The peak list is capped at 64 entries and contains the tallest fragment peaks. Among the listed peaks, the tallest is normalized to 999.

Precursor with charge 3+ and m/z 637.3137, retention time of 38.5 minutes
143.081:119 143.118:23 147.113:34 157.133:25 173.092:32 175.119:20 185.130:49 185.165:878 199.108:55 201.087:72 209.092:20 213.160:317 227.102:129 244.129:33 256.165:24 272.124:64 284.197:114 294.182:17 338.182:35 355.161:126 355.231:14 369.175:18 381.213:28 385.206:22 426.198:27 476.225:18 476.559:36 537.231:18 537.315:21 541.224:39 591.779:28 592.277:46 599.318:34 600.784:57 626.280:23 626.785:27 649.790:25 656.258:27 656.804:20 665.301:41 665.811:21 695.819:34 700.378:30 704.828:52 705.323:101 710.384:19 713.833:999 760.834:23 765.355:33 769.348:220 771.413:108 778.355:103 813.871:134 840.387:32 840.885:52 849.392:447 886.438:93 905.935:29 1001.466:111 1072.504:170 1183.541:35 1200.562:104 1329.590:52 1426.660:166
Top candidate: VIAAEPEQADDAYRSFK
P(correct): 99%
Modifications: none
Calculated monoisotopic mass: 1908.9218 Da
Error: -1.3 ppm
Backbone bonds with an ion: 16 of 16
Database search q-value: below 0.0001
From protein: beta-hydroxyaspartate dehydratase (bhcB, A1B8Z2)
Protein positions: 200-216
Taxon: Paracoccus denitrificans
Observed mass: 1908.919 Da
Residues whose order the peaks leave open: none
Peak annotations:
- AA internal, 143.081
- y1, 147.113
- IA-CO internal, 157.133
- AE-CO internal, 173.092
- IA internal, 185.130
- a2, 185.165
- EP-CO internal, 199.108
- AE internal, 201.087
- EP-H2O internal, 209.092
- b2, 213.160
- EP internal, 227.102
- IAA internal, 256.165
- AAE internal, 272.124
- b3, 284.197
- y2, 294.182
- PEQ internal, 355.161
- b4, 355.231
- AAEP internal, 369.175
- y3, 381.213
- IAAE internal, 385.206
- PEQA internal, 426.198
- y4, 537.315
- PEQAD internal, 541.224
- y10-H2O²⁺, 591.779
- y10-NH3²⁺, 592.277
- y10²⁺, 600.784
- y11²⁺, 665.301
- y5, 700.378
- y12-H2O²⁺, 704.828
- y12-NH3²⁺, 705.323
- y12²⁺, 713.833
- y13-H2O²⁺, 769.348
- y6, 771.413
- y13²⁺, 778.355
- y14²⁺, 813.871
- y15-H2O²⁺, 840.387
- y15-NH3²⁺, 840.885
- y15²⁺, 849.392
- y7, 886.438
- y16²⁺, 905.935
- y8, 1001.466
- y9, 1072.504
- y10-NH3, 1183.541
- y10, 1200.562
- y12, 1426.660

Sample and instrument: The sample derives from Paracoccus denitrificans SD1. Conditions of this sample: material: cells. The proteins underwent trypsin digestion. MS2 spectra: HCD, acquired on Orbitrap Exploris 480.